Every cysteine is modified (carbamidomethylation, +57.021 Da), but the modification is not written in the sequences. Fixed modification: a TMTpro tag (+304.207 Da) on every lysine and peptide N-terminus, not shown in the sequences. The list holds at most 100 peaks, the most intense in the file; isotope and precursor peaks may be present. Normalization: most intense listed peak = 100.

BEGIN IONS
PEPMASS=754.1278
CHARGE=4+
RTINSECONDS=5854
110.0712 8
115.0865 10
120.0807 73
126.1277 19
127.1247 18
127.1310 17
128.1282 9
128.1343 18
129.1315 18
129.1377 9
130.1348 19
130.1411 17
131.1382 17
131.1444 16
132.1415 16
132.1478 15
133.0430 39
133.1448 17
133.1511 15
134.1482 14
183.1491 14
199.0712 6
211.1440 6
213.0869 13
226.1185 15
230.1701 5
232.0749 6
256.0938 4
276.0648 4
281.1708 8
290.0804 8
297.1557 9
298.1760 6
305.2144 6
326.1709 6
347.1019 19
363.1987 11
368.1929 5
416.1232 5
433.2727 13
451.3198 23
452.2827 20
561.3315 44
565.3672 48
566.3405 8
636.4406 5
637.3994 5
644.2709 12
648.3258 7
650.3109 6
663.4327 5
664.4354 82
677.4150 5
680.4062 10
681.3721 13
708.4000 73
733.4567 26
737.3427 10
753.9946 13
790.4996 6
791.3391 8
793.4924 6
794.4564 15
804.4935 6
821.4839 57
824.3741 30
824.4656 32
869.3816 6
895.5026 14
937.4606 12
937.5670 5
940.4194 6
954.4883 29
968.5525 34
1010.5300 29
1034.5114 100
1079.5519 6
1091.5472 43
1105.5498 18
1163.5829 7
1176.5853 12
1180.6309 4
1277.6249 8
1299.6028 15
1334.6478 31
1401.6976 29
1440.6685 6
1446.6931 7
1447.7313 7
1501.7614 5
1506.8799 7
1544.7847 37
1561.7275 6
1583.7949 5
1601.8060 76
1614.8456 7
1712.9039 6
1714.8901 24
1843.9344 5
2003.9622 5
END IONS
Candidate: FLVCADCEIGPIGWHCLDDK
Estimated confidence: 99%
Calculated monoisotopic mass: 3012.4793 Da; Intensity explained: 58%; Backbone bonds with an ion: 18 of 19; Stretches of unproven order: none
Annotated peaks: 451.32 [y1], 681.37 [y3], 794.46 [y4], 954.49 [y5], 1091.55 [y6], 1277.62 [y7], 1334.65 [y8], 1447.73 [y9], 1544.78 [y10], 1601.81 [y11], 1714.89 [y12], 1843.93 [y13], 2003.96 [y14], 452.28 [b1], 565.37 [b2], 664.44 [b3], 824.47 [b4], 895.50 [b5], 1010.53 [b6], 1299.60 [b8], 937.46 [y5-NH3], 1583.79 [y11-H2O], 636.44 [a3], 183.15 [int. PI-CO], 211.14 [int. PI], 232.07 [int. CA], 276.06 [int. DC], 290.08 [int. CE], 347.10 [int. CAD], 110.07 [imm. H], 120.08 [imm. F], 133.04 [imm. C(cam)], 305.21 [whole tag], 126.13 [reporter], 127.12 [reporter], 127.13 [reporter], 128.13 [reporter], 128.13 [reporter], 129.13 [reporter], 129.14 [reporter], 130.13 [reporter], 130.14 [reporter], 131.14 [reporter], 131.14 [reporter], 132.14 [reporter], 132.15 [reporter], 133.14 [reporter], 133.15 [reporter], 134.15 [reporter]

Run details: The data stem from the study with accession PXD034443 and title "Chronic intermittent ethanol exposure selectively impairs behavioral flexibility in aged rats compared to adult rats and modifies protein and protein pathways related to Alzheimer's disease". Source species: Rattus norvegicus. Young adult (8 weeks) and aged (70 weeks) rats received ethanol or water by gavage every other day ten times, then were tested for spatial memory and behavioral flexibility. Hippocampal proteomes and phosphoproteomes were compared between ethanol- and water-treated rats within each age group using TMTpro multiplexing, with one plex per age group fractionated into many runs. The proteins were cleaved with trypsin. Instrument for these spectra: Q Exactive HF.